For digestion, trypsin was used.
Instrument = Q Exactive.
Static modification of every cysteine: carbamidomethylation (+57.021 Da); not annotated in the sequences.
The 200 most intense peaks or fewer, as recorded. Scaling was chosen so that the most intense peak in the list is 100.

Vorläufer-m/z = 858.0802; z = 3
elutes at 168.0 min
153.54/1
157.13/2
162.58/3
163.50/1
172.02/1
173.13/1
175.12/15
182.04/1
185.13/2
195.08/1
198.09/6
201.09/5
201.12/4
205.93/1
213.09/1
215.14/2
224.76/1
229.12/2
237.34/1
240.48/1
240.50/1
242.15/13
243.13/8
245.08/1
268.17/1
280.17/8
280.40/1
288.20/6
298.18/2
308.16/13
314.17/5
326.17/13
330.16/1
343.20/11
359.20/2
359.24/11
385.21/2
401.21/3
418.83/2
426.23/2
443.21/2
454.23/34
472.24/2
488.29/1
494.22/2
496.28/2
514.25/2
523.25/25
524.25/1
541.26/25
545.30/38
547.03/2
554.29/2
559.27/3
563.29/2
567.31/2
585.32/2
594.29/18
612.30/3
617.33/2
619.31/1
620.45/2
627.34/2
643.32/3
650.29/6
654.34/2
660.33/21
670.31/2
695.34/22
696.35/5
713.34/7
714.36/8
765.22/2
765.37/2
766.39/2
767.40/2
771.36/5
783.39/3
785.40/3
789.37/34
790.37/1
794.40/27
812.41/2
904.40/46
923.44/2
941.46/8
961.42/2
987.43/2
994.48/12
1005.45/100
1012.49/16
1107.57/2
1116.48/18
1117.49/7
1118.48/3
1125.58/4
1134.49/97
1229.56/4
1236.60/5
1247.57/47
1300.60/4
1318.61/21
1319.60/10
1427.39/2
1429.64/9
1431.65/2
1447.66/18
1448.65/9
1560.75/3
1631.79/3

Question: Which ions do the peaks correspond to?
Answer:
175.12 → y1+ +R
288.20 → y2+ +I
359.24 → y3+ +A
545.30 → y5+ +GE
660.33 → y6+ +D
789.37 → y7+ +E
904.40 → y8+ +D
1005.45 → y9+ +T
1134.49 → y10+ +E
1247.57 → y11+ +I
1318.61 → y12+ +A
1447.66 → y13+ +E
1560.75 → y14+ +I
1631.79 → y15+ +A
213.09 → b2+ +[Gln->pyro-Glu]-QT
326.17 → b3+ +L
454.23 → b4+ +Q
541.26 → b5+ +S
612.30 → b6+ +A
713.34 → b7+ +T
812.41 → b8+ +V
941.46 → b9+ +E
1012.49 → b10+ +A
1125.58 → b11+ +I
771.36 → y7-H2O+
987.43 → y9-H2O+
494.22 → y9-H2O++
1116.48 → y10-H2O+
1229.56 → y11-H2O+
1300.60 → y12-H2O+
1429.64 → y13-H2O+
195.08 → b2-H2O+
308.16 → b3-H2O+
523.25 → b5-H2O+
594.29 → b6-H2O+
695.34 → b7-H2O+
794.40 → b8-H2O+
923.44 → b9-H2O+
994.48 → b10-H2O+
1107.57 → b11-H2O+
1236.60 → b12-H2O+
298.18 → a3+
426.23 → a4+
157.13 → AI-CO internal
173.13 → TV-CO internal
185.13 → AI internal
201.09 → EA internal
201.12 → TV internal
215.14 → TL internal
229.12 → VE internal
242.15 → LQ internal
243.13 → IE internal
245.08 → DE internal
314.17 → EAI internal
330.16 → TVE internal
343.20 → TLQ internal
385.21 → AIEA internal
443.21 → EAIE internal
524.25 → b5-H2O+ 13C
696.35 → b7-H2O+ 13C
790.37 → y7+ 13C

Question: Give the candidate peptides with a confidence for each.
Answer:
* [Gln->pyro-Glu]-QTLQSATVEAIEAIETDEDGEAIR - 0.99